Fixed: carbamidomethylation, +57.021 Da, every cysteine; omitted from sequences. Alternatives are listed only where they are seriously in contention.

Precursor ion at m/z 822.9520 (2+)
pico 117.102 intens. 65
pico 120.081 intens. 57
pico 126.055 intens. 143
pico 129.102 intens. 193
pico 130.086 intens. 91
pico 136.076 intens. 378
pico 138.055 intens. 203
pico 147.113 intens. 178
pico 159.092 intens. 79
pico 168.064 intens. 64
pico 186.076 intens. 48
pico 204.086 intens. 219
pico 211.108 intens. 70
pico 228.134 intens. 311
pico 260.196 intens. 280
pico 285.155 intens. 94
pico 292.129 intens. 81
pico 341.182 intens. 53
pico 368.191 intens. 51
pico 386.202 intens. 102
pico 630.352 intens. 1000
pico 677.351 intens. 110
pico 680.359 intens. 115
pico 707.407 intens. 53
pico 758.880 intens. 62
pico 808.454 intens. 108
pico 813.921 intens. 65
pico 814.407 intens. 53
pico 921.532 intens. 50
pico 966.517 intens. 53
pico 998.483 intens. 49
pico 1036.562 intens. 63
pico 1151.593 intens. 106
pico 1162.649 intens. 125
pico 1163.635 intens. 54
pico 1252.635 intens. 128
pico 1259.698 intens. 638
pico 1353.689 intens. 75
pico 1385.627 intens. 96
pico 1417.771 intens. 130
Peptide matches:
1. VQGTPPVQSVVFSATK, probable, 90%
PTMs: none
Molecular formula: C74H121N19O23
Theoretical neutral mass: 1643.8883 Da
Mass error: +0.7 ppm
Share of listed intensity explained: 52%
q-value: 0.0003
Neutral mass: 1643.889 Da
Order not fixed by the main ion series: V1-Q2, P6-V7, Q8-T15
Fragment ions: 120.081 -> immonium F; 129.102 -> y1-H2O; 130.086 -> y1-NH3; 147.113 -> y1; 211.108 -> b2-NH3; 228.134 -> b2; 285.155 -> b3; 368.191 -> b4-H2O; 386.202 -> b4; 630.352 -> y12++; 966.517 -> y9; 1162.649 -> y11; 1259.698 -> y12; 1417.771 -> y14

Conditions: The digest was prepared with trypsin.